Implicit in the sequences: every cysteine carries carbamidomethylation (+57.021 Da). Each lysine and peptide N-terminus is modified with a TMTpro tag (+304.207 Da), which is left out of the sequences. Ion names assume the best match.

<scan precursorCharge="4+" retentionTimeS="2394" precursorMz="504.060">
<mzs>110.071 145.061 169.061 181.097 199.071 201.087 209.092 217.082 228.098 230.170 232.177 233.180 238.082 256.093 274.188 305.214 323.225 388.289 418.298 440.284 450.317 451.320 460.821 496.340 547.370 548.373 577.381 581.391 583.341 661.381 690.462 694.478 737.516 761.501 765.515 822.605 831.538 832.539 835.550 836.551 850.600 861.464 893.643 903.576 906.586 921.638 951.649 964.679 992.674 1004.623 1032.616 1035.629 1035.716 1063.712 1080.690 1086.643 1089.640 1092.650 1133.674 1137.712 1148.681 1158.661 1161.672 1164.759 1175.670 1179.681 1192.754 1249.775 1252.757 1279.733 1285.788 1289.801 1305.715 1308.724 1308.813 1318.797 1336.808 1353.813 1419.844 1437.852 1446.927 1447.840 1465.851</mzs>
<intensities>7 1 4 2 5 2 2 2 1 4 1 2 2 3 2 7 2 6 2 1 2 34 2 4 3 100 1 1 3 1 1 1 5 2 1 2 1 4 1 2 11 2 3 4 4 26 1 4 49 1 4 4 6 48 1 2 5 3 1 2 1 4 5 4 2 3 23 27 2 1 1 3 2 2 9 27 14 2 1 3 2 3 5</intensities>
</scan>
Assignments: 548.37: y2, 992.67: b4, 1063.71: b5, 451.32: y1, 1249.78: b7, 1318.80: b8-H2O, 921.64: b3, 1192.75: b6, 1336.81: b8, 850.60: b2, 1308.81: a8, 305.21: tag ion, 1035.72: a5, 737.52: b1, 199.07: internal SE-H2O, 1465.85: b9, 964.68: a4, 1164.76: a6, 1447.84: b9-H2O, 1437.85: a9, 893.64: a3, 201.09: internal AE, 217.08: internal SE, 822.61: a2, 145.06: internal GS
Possible identities:
1. KLAAAEGSEPK, 99%
Monoisotopic mass: 2012.2088 Da; Share of listed intensity explained: 75%; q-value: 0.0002; Protein match: Protein phosphatase inhibitor 2 (Ppp1r2, P50411); Protein's organism: Rattus norvegicus; Measured neutral mass: 2012.211 Da

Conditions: Origin (species): Rattus norvegicus. Sample details: material: hippocampus; time: aged (70 weeks old at start); tmt mix: ethanol gavage and water gavage rats; fraction: 9. Protein digestion was performed with trypsin. MS instrument: Q Exactive HF.